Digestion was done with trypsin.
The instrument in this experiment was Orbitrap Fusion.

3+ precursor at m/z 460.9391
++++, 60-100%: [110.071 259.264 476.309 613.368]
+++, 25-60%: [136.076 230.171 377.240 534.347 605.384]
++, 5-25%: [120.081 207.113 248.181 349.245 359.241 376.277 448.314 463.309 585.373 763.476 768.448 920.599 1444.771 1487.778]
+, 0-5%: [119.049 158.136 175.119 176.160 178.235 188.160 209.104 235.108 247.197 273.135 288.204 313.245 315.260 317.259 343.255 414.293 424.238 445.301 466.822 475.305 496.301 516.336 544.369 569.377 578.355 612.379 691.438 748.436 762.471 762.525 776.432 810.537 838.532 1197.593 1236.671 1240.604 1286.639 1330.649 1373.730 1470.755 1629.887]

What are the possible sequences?
1. (+229.16)-FVHYAASK(+229.16) [secure]

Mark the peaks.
{"H immonium": 110.071, "F immonium": 120.081, "Y immonium": 136.076, "int YA-28": 207.113, "whole tag": 230.171, "int YA": 235.108, "a1": 349.245, "y1": 376.277, "b1": 377.240, "b5^2+": 424.238, "y2-18": 445.301, "a2": 448.314, "y2": 463.309, "b2": 476.309, "y3-18": 516.336, "y3": 534.347, "a3": 585.373, "y4": 605.384, "b3": 613.368, "a4": 748.436, "y5": 768.448, "b4": 776.432}

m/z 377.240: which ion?
m/z: 377.240 | Ion: b1 | Description: the first residue (F), charge 1+

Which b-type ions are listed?
b1, b2, b3, b4 and b5.

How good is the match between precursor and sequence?
Against the calculated m/z of 460.9395, the error is -0.9 ppm.

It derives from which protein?
Glucose 1-dehydrogenase (gdh, P12310), residues 155 to 162.